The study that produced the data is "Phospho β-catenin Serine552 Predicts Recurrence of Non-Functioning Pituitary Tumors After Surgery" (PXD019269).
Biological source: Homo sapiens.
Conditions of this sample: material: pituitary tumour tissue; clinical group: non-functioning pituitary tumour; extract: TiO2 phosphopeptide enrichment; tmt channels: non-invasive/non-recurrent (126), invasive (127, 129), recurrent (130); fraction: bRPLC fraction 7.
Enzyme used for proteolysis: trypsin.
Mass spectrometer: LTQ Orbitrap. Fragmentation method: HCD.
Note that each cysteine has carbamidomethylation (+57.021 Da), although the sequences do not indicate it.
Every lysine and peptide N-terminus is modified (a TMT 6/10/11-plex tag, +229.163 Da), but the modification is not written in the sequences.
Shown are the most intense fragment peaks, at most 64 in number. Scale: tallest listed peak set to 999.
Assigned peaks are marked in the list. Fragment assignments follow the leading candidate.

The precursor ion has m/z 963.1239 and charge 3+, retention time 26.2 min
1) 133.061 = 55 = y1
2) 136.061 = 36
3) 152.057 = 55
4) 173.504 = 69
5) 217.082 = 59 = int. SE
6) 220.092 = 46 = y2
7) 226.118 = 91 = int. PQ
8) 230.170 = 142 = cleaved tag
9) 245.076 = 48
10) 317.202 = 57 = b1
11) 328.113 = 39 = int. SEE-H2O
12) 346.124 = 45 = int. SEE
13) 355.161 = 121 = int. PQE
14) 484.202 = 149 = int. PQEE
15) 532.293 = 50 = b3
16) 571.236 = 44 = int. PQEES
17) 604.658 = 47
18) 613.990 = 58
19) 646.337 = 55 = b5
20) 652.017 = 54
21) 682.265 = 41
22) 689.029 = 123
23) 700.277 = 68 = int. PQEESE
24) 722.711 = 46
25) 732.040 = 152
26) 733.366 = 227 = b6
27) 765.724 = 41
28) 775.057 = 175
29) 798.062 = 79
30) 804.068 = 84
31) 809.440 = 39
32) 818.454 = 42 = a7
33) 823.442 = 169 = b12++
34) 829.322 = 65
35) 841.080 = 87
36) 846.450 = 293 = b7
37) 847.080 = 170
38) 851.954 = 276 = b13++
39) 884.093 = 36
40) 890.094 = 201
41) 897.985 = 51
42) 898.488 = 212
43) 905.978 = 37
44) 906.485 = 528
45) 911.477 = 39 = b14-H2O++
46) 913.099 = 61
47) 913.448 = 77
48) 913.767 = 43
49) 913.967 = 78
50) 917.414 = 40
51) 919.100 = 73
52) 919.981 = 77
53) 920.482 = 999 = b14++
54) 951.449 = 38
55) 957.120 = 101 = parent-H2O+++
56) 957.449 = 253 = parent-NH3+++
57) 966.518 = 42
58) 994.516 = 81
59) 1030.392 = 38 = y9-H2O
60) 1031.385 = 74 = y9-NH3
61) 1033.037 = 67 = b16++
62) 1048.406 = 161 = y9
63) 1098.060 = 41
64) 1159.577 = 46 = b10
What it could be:
  SSQGGSLPSEEKGHPQEESEESN: 0.99
Theoretical neutral mass: 2886.3521 Da
Bonds covered: 12 of 22
From protein: Secretogranin-1 (CHGB, P05060)
Observed mass: 2886.350 Da
Cleavage: one end was not made by the enzyme